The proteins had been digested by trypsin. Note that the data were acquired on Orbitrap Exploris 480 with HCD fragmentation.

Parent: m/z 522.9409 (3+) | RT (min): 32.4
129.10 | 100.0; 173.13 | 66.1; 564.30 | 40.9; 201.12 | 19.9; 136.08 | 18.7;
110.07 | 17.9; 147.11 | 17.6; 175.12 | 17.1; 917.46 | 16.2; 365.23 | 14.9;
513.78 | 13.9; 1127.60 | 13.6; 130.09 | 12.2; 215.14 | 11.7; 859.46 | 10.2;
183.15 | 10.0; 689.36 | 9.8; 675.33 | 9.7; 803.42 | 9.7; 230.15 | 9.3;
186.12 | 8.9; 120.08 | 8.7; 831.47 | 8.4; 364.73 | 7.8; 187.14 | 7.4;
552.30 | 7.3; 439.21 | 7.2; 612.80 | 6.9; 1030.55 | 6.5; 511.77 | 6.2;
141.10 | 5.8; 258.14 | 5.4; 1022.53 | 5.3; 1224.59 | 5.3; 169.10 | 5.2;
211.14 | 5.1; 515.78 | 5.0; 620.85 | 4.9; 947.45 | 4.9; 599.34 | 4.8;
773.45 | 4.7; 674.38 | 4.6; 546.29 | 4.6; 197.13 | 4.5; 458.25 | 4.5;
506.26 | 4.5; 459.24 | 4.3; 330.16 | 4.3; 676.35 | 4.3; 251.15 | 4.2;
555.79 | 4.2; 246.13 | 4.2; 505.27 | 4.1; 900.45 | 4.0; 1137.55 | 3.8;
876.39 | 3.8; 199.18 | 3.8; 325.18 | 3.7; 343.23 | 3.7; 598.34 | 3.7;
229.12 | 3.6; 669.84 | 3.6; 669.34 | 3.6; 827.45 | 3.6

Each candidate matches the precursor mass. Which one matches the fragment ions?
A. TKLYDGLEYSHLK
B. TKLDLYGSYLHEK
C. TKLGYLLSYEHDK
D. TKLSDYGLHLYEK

Chosen: D (TKLSDYGLHLYEK).

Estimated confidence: 99%
Peak annotations: 110.07: H immonium | 129.10: y1-H2O+ | 130.09: y1-NH3+ | 136.08: Y immonium | 147.11: y1+ | 230.15: b2+ | 258.14: y2-H2O+ | 343.23: b3+ | 439.21: y3+ | 511.77: y8++ | 552.30: y4+ | 555.79: b10-H2O++ | 612.80: y10++ | 669.34: y11++ | 669.84: y11++ iso1 | 689.36: y5+ | 859.46: y7+ | 1022.53: y8+ | 1137.55: y9+ | 1224.59: y10+